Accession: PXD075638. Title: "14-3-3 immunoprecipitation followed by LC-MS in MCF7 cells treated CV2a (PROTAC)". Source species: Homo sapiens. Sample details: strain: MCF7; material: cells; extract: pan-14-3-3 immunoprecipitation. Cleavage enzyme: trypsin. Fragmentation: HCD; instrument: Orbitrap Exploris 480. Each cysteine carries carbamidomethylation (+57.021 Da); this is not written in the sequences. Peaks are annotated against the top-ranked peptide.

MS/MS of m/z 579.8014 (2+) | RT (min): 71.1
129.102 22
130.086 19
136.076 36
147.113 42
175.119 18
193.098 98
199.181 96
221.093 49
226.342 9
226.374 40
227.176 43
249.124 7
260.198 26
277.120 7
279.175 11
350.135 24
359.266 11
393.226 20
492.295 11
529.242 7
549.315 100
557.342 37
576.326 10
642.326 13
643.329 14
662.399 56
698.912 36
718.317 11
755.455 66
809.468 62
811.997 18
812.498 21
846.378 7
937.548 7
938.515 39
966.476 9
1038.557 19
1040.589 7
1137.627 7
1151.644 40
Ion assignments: imm. Y (136.08), y1 (175.12), a2 (193.10), b2 (221.09), EF-CO internal (249.12), EF internal (277.12), b3 (350.14), y3 (393.23), y4 (492.30), y5 (549.32), y6 (662.40), y7 (809.47), y8 (938.52), b9-H2O (966.48)
Candidate peptides:
- GYEFLGVAFR, 0.99
PTMs: none
Calculated monoisotopic mass: 1157.5869 Da
Explained intensity: 46%
Organism: Homo sapiens
Order taken from the database: G1-Y2, A8-F9